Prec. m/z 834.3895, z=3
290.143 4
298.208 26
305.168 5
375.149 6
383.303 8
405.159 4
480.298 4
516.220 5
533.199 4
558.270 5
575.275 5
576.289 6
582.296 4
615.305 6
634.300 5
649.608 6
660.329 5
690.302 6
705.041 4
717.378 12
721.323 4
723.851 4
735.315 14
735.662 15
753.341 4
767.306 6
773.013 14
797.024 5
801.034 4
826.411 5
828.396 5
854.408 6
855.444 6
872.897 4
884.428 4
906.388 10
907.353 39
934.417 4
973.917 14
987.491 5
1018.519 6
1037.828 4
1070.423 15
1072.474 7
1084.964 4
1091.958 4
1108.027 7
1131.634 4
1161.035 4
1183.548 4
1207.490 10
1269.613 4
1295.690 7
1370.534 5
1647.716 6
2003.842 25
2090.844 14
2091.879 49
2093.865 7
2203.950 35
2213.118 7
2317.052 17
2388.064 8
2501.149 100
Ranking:
1. LALLSGHYLYYHYGC[+57.0215]DGLDDR (0.99)
Mods: carbamidomethylation on C15; Chemical formula: C113H161N29O34S; Theoretical neutral mass: 2500.1481 Da; Precursor mass error: -0.6 ppm; Cleavages seen: 15 of 20; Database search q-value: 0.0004; Species: Mus musculus; Measured neutral mass: 2500.147 Da; Residues whose order the peaks leave open: H7-L9, G17-D19, D20-R21
Marked peaks: 290.143 [y2] | 575.275 [y5] | 690.302 [y6] | 907.353 [y8] | 1070.423 [y9] | 1207.490 [y10] | 1370.534 [y11] | 767.306 [y12++] | 973.917 [y15++] | 2003.842 [y16] | 2090.844 [y17] | 2203.950 [y18] | 735.315 [y18+++] | 2317.052 [y19] | 773.013 [y19+++] | 2388.064 [y20] | 298.208 [b3] | 1131.634 [b10] | 826.411 [b14++] | 828.396 [precursor-H2O+++] | 2501.149 [precursor]

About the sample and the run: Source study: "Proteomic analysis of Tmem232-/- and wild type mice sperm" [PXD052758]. Sample source (organism): Mus musculus. The study asks how loss of the transmembrane protein TMEM232 causes immotile, malformed sperm and male infertility in mice. Sperm from caudal epididymides of three Tmem232 knockout and three wild-type adult mice were compared by TMT-labelled quantitative proteomics. The sample: material: sperm from caudal epididymis; time: 8 weeks old; multiplexed genotypes: Tmem232 knockout and wild type. Proteins were digested with trypsin. Instrument used: timsTOF Pro. Where isotope peaks gave a fragment's charge, it was converted to its singly charged m/z.